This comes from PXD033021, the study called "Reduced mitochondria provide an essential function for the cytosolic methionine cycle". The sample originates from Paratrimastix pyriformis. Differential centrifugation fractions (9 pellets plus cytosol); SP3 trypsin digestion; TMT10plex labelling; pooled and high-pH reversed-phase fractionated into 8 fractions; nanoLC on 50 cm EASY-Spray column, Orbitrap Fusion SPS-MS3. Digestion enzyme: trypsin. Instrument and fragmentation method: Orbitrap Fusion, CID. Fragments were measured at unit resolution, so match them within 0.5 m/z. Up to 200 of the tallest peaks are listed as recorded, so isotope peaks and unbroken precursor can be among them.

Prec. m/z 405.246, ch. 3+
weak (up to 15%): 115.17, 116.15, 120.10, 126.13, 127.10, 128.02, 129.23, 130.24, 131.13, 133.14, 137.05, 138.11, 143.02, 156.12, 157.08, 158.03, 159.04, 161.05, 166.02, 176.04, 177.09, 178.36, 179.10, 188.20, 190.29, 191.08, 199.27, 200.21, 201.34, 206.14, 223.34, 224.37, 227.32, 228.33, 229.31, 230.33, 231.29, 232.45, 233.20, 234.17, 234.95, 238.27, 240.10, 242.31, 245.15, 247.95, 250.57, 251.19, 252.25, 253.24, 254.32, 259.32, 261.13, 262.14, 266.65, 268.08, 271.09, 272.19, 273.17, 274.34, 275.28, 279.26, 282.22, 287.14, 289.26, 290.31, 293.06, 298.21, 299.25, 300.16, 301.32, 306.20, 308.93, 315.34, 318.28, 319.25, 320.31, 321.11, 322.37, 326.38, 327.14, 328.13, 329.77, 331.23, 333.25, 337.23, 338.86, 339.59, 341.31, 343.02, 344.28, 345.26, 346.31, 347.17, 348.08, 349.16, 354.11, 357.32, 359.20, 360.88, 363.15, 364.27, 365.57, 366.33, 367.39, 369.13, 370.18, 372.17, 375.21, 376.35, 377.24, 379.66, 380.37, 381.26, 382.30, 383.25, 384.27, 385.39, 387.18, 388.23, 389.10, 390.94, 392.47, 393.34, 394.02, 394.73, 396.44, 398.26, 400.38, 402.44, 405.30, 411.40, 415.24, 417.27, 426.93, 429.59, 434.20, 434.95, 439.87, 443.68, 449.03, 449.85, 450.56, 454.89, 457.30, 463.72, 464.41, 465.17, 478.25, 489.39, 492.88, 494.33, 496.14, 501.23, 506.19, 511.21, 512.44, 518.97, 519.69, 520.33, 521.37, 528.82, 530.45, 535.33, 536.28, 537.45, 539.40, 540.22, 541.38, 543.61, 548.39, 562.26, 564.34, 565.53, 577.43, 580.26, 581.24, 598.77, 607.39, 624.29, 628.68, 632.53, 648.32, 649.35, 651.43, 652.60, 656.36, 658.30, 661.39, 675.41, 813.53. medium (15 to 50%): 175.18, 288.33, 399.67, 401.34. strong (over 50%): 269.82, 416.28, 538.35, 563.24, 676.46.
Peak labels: 175.18 is y1 +R, 288.33 is y2 +L, 401.34 is y3 +L, 538.35 is y4 +H, 269.82 is y4^2, 651.43 is y5 +L, 326.38 is y5^2, 416.28 is b2 +[TMT6plex]-AD, 563.24 is b3 +F, 676.46 is b4 +L, 463.72 is b6^2 +HL, 520.33 is b7^2 +L, 384.27 is y3-NH3, 120.10 is imm(F), 402.44 is y3+i, 417.27 is b2+i, 539.40 is y4+i, 564.34 is b3+i, 652.60 is y5+i
Best match: [TMT6plex]-ADFLHLLR (99%)
Mods: a TMT 6/10/11-plex tag on the N-terminus
Elemental formula: C54[13C]4H93N14[15N]O13
Monoisotopic mass: 1212.7182 Da
Intensity explained: 70%
Cleavages seen: 6 of 7
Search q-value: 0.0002
Protein: Syntaxin of plants SYP7 (PAPYR_77, A0ABQ8UWP0)
Residues: 115-122
Species: Paratrimastix pyriformis
Observed mass: 1212.716 Da